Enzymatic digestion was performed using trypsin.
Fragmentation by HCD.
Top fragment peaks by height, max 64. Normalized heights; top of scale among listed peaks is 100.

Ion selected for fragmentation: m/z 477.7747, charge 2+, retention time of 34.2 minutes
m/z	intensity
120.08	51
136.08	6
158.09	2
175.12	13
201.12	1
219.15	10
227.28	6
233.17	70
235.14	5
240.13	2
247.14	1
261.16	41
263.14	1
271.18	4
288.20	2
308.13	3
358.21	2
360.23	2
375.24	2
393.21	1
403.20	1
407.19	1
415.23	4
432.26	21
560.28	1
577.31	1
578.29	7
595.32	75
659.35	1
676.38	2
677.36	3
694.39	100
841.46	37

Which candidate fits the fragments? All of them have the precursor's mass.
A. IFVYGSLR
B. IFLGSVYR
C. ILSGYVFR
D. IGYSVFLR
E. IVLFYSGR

The answer is A.

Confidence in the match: 0.99
Matched peaks:
mz,ion
120.08,Imm-F
136.08,Imm-Y
158.09,y1-NH3
175.12,y1
201.12,int SL
219.15,int FV-CO
233.17,a2
235.14,int VY-CO
247.14,int FV
261.16,b2
263.14,int VY
271.18,y2-NH3
288.20,y2
308.13,int YGS
358.21,y3-NH3
360.23,b3
375.24,y3
407.19,int VYGS
415.23,y4-NH3
432.26,y4
577.31,y5-H2O
578.29,y5-NH3
595.32,y5
676.38,y6-H2O
677.36,y6-NH3
694.39,y6
841.46,y7